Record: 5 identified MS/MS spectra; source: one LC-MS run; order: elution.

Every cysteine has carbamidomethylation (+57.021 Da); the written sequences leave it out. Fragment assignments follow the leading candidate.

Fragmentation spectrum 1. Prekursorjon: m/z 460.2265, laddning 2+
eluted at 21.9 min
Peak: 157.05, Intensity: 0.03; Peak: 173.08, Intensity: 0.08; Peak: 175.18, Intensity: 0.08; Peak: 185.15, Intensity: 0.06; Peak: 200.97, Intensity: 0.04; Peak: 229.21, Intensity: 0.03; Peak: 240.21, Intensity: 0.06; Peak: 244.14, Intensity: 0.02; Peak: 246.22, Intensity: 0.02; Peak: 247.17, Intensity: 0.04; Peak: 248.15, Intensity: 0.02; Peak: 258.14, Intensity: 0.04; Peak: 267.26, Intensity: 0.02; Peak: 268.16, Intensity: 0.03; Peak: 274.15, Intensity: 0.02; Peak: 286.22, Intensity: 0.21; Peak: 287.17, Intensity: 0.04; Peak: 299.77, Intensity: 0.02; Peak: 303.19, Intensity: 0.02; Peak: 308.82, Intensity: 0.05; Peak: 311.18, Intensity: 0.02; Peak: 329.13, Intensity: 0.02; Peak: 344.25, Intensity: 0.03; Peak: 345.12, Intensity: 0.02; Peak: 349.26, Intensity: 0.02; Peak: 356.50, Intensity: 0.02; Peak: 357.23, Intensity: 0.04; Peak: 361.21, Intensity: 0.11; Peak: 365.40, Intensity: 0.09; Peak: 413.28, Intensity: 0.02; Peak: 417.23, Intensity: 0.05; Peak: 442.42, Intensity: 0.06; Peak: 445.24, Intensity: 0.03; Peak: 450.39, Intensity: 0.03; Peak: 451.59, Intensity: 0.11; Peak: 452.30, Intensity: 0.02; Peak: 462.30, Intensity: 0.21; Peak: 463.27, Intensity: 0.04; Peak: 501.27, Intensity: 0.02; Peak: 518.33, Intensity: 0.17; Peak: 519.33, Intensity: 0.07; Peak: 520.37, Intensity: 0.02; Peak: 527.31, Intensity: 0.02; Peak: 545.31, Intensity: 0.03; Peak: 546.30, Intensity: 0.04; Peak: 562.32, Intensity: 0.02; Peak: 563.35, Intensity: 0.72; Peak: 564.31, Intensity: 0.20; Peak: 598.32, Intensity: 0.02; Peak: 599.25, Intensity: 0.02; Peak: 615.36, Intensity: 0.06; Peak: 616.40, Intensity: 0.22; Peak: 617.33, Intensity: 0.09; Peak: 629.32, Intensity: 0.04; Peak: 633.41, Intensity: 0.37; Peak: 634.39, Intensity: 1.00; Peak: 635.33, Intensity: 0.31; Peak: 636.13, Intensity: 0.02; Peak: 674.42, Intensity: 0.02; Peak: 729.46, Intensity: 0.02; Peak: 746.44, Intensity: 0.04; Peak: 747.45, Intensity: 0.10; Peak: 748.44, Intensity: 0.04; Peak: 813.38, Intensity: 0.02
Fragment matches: 175.18 (y(1)), 361.21 (y(3)), 462.30 (y(4)), 563.35 (y(5)), 634.39 (y(6)), 747.45 (y(7)), 173.08 (b(2)), 286.22 (b(3)), 357.23 (b(4)), 616.40 (b(7)), 344.25 (y(3)-NH3), 445.24 (y(4)-NH3), 545.31 (y(5)-H2O), 546.30 (y(5)-NH3), 729.46 (y(7)-H2O), 365.40 (y(7)-H2O(2+)), 268.16 (b(3)-H2O), 598.32 (b(7)-H2O), 258.14 (a(3)), 451.59 (parent-H2O(2+)), 463.27 (y(4) M+1), 564.31 (y(5) M+1), 635.33 (y(6) M+1), 748.44 (y(7) M+1)
Possible peptides:
  GDIATTGER - 99%
PTMs: none; Chemical formula: C36H62N12O16; Mass error: -2.4 ppm; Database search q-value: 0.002; Order taken from the database: G1-D2

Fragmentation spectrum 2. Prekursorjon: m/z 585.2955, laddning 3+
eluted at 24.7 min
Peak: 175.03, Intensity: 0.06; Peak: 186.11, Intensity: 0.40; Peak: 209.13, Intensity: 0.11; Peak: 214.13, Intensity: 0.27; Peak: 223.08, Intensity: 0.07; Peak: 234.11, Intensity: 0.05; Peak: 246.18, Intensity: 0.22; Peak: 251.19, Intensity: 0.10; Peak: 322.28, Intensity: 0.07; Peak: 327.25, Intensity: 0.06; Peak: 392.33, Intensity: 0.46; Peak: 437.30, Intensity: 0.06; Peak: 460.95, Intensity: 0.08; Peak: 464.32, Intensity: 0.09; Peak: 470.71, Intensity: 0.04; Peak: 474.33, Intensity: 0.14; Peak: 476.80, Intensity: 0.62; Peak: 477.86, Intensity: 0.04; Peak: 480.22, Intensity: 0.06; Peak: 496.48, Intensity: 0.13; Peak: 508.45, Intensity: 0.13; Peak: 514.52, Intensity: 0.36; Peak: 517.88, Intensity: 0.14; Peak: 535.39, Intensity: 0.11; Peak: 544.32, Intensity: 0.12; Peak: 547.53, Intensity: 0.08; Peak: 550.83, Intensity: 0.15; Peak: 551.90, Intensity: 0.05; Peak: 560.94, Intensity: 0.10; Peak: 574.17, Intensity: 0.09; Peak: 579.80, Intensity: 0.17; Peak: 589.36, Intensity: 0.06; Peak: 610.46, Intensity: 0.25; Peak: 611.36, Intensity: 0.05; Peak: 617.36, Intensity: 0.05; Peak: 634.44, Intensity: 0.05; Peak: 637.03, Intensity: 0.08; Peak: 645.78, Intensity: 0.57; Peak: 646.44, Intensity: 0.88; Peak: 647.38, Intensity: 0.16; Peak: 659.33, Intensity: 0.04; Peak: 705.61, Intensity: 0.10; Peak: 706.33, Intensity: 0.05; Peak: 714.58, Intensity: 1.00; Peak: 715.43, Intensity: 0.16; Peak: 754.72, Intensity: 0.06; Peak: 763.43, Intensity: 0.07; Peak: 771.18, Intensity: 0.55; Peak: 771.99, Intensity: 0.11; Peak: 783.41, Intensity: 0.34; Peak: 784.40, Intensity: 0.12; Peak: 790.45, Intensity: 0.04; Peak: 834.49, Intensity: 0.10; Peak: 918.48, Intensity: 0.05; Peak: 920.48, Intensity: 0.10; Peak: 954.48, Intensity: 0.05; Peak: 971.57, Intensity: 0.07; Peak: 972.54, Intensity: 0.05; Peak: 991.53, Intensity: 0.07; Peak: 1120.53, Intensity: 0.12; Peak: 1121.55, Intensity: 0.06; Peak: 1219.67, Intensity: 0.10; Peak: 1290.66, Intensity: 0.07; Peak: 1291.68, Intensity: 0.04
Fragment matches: 175.03 (y(1)), 246.18 (y(2)), 474.33 (y(4)), 589.36 (y(5)), 783.41 (y(7)), 392.33 (y(7)(2+)), 920.48 (y(8)), 460.95 (y(8)(2+)), 991.53 (y(9)), 496.48 (y(9)(2+)), 1120.53 (y(10)), 560.94 (y(10)(2+)), 1219.67 (y(11)), 610.46 (y(11)(2+)), 1290.66 (y(12)), 645.78 (y(12)(2+)), 714.58 (y(13)(2+)), 476.80 (y(13)(3+)), 771.18 (y(14)(2+)), 514.52 (y(14)(3+)), 214.13 (b(2)), 327.25 (b(3)), 464.32 (b(4)), 535.39 (b(5)), 634.44 (b(6)), 763.43 (b(7)), 834.49 (b(8)), 971.57 (b(9)), 790.45 (b(15)(2+)), 637.03 (y(12)-H2O(2+)), 617.36 (b(6)-NH3), 954.48 (b(9)-NH3), 186.11 (a(2)), 784.40 (y(7) M+1), 972.54 (b(9) M+1), 1121.55 (y(10) M+1), 1291.68 (y(12) M+1)
Possible peptides:
  NVIHAVEAHHGDVEAR - 99%
PTMs: none; Chemical formula: C74H116N26O24; Mass error: -0.5 ppm; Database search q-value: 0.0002; Order taken from the database: N1-V2, H10-G11, V13-E14

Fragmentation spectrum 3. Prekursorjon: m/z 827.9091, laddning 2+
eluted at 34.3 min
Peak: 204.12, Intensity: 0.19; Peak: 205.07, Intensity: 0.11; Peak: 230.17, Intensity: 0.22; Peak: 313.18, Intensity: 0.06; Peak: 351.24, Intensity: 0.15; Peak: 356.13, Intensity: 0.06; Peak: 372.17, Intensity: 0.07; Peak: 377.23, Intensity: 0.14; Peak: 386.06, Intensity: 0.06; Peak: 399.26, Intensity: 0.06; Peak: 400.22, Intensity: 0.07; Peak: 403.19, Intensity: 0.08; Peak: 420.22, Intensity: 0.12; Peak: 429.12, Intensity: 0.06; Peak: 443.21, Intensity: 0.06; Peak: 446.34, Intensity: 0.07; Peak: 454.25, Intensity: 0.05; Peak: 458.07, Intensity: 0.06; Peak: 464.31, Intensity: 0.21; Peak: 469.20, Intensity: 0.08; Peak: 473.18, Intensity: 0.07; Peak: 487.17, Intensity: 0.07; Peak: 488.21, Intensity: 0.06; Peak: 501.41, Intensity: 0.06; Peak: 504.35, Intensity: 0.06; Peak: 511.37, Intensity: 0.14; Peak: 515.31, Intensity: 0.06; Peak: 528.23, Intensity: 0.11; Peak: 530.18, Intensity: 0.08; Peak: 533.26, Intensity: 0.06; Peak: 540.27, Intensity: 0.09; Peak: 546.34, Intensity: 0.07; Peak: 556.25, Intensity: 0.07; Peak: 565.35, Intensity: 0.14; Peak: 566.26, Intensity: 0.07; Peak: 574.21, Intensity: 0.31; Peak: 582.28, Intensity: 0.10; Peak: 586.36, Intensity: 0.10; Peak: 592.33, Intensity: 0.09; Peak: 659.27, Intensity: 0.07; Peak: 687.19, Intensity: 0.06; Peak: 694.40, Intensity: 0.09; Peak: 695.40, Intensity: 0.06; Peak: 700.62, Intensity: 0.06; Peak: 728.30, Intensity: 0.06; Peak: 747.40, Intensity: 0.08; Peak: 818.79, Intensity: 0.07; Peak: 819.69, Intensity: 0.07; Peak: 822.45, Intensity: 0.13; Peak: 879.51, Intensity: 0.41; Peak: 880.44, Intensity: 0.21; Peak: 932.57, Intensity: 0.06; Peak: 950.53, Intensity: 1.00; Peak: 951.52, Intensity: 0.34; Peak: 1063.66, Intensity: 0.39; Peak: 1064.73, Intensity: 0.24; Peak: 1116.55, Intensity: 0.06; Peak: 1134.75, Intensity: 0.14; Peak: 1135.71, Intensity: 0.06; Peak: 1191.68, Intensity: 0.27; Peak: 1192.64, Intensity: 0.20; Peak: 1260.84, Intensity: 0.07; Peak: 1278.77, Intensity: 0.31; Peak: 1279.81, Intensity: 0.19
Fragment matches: 204.12 (y(2)), 351.24 (y(3)), 565.35 (y(5)), 694.40 (y(6)), 822.45 (y(8)), 879.51 (y(9)), 950.53 (y(10)), 1063.66 (y(11)), 1134.75 (y(12)), 1191.68 (y(13)), 1278.77 (y(14)), 230.17 (b(3)), 377.23 (b(4)), 592.33 (b(7)), 747.40 (y(7)-H2O), 932.57 (y(10)-H2O), 1116.55 (y(12)-H2O), 1260.84 (y(14)-H2O), 574.21 (b(7)-H2O), 464.31 (y(4) or b(5)), 566.26 (y(5) M+1), 880.44 (y(9) M+1), 951.52 (y(10) M+1), 1064.73 (y(11) M+1), 1135.71 (y(12) M+1), 1192.64 (y(13) M+1), 1279.81 (y(14) M+1)
Possible peptides:
  TAGM[Oxidation]SGAIAGGAETLFGK - 99%
PTMs: oxidation on M4; Chemical formula: C70H115N19O25S; Mass error: +0.3 ppm; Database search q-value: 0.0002; Order taken from the database: T1-G3, G11-A12, T14-L15, G17-K18

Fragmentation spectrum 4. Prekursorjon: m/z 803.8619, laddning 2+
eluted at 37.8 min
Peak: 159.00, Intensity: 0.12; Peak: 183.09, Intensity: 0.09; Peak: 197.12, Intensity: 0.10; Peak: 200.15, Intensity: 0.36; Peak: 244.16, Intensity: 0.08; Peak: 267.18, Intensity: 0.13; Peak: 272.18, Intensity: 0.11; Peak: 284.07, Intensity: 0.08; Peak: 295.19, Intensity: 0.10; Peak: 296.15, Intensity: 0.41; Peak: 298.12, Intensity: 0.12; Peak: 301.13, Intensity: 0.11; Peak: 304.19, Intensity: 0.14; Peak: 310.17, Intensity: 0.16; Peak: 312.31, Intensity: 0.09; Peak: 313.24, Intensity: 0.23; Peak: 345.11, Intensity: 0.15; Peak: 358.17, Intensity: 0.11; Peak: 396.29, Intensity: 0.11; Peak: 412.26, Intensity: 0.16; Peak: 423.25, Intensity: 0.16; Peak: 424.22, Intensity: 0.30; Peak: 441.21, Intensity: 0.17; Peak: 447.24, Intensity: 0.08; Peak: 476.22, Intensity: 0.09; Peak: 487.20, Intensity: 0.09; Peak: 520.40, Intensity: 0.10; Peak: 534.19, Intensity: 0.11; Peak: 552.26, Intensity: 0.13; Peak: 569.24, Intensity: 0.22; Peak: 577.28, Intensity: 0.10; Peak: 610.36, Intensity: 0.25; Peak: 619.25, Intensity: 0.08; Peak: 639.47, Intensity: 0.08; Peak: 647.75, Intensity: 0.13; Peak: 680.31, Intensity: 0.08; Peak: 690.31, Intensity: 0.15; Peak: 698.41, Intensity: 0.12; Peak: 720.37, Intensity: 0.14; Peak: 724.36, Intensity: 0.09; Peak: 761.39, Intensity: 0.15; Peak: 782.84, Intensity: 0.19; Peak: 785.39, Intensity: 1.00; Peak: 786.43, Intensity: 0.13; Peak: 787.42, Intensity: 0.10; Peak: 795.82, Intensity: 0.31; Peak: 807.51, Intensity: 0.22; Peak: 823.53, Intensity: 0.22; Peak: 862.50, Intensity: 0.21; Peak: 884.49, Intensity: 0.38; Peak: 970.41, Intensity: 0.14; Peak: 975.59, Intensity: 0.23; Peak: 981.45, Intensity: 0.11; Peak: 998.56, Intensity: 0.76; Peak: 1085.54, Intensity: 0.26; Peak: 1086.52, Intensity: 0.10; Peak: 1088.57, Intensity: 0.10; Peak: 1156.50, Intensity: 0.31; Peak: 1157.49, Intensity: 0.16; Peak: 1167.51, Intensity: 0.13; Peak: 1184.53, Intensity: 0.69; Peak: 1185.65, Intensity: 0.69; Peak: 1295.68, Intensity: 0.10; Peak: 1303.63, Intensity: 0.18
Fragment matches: 447.24 (y(5)), 534.19 (y(6)), 720.37 (y(7)), 807.51 (y(8)), 970.41 (y(9)), 1085.54 (y(10)), 1156.50 (y(11)), 1303.63 (y(12)), 304.19 (b(3)), 244.16 (y(2)-H2O), 619.25 (b(6)-H2O), 423.25 (a(4)), 795.82 (parent-NH3(2+)), 159.00 (W immonium), 1086.52 (y(10) M+1), 1157.49 (y(11) M+1)
Possible peptides:
  VGFFADYSWSGGADK - 90%
PTMs: none; Chemical formula: C75H99N17O23; Mass error: -0.5 ppm; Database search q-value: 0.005; Order taken from the database: V1-F3, G11-K15

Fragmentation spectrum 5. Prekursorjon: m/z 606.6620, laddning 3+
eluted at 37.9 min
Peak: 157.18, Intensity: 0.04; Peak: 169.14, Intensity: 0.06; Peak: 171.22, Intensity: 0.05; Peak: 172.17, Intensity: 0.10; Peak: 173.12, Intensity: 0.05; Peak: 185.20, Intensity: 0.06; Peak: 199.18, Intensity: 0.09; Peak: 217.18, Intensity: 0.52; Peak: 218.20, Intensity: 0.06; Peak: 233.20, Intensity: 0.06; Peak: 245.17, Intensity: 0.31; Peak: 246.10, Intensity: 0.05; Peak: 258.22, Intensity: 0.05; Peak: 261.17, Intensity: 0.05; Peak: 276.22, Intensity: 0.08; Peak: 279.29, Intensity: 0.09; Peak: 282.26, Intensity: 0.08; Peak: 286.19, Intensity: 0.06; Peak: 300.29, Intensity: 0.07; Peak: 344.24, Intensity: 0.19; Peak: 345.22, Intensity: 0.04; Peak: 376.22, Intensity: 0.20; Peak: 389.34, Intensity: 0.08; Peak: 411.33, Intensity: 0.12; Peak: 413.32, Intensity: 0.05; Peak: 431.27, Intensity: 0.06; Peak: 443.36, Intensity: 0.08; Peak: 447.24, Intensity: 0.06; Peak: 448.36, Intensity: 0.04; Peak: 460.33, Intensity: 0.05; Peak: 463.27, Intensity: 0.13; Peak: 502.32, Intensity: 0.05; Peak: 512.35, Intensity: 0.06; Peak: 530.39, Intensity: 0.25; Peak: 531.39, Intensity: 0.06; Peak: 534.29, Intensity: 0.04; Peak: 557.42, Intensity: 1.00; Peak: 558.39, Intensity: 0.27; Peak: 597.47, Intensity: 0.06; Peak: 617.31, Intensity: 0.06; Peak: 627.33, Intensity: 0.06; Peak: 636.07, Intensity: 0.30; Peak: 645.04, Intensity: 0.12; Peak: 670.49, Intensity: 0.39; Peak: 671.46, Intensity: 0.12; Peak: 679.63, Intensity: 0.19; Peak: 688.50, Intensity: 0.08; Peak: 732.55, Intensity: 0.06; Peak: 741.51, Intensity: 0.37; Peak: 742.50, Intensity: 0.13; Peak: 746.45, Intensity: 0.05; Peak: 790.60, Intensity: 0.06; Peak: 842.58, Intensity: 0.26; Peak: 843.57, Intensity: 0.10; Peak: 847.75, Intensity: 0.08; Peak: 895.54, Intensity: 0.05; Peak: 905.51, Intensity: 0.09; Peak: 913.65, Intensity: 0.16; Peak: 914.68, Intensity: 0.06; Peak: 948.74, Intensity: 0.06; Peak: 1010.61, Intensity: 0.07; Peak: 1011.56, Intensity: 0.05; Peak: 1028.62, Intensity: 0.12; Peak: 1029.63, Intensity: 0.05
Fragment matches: 276.22 (y(2)), 389.34 (y(3)), 460.33 (y(4)), 557.42 (y(5)), 279.29 (y(5)(2+)), 670.49 (y(6)), 741.51 (y(7)), 842.58 (y(8)), 913.65 (y(9)), 1028.62 (y(10)), 645.04 (y(12)(2+)), 688.50 (y(13)(2+)), 245.17 (b(2)), 344.24 (b(3)), 443.36 (b(4)), 530.39 (b(5)), 627.33 (b(6)), 790.60 (b(7)), 905.51 (b(8)), 258.22 (y(2)-H2O), 895.54 (y(9)-H2O), 1010.61 (y(10)-H2O), 636.07 (y(12)-H2O(2+)), 512.35 (b(5)-H2O), 217.18 (a(2)), 502.32 (a(5)), 679.63 (y(13)-H2O(2+) or b(13)(2+)), 531.39 (b(5) M+1), 558.39 (y(5) M+1), 671.46 (y(6) M+1), 742.50 (y(7) M+1), 843.57 (y(8) M+1), 914.68 (y(9) M+1), 1029.63 (y(10) M+1)
Possible peptides:
  MIVVSPYDATAIPAIEK - 99%
PTMs: none; Chemical formula: C83H136N18O25S; Mass error: -0.2 ppm; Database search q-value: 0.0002; Order taken from the database: M1-I2, E16-K17

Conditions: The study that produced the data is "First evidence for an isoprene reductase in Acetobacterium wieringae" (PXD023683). Conditions of this sample: organism: enrichment culture (Acetobacterium wieringae and Comamonas sp.); material: cells; medium: H2/bicarbonate minimal medium; treatment: isoprene; time: 10 days. For digestion, trypsin was used. Instrument used: Orbitrap Fusion Lumos. Fragmentation used: HCD. Expect fragment mass errors of up to 0.5 m/z.